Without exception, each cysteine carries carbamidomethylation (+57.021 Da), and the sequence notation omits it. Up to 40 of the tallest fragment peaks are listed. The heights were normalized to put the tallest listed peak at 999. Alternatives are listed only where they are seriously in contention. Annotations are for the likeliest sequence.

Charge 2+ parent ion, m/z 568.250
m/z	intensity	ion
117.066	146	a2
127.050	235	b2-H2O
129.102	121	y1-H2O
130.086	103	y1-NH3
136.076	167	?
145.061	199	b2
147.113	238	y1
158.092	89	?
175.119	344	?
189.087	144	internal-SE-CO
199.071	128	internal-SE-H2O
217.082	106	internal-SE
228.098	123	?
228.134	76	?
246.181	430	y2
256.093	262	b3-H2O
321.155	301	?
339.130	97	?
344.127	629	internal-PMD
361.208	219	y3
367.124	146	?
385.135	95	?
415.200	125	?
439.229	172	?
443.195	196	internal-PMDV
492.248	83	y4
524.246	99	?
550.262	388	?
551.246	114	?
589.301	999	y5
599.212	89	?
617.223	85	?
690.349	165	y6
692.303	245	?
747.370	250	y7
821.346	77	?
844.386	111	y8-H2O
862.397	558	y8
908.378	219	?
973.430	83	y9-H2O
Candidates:
- GSEN(deam)GTPMDVK (confidence 0.99)
Modifications: deamidation on N4 | Elemental formula: C45H74N12O20S | Monoisotopic mass: 1134.4863 Da | Cleavages seen: 9 of 10 | Protein's organism: Homo sapiens | Neutral mass: 1134.485 Da

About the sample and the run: This one is from Homo sapiens. Recorded for this sample: clinical group: histologically normal; time: adult; material: testis; extract: basic reversed-phase peptide fractionation; method: basic reversed-phase fractionation, LTQ Orbitrap Elite; fraction: 11. Digestion: trypsin. Fragmentation method: HCD.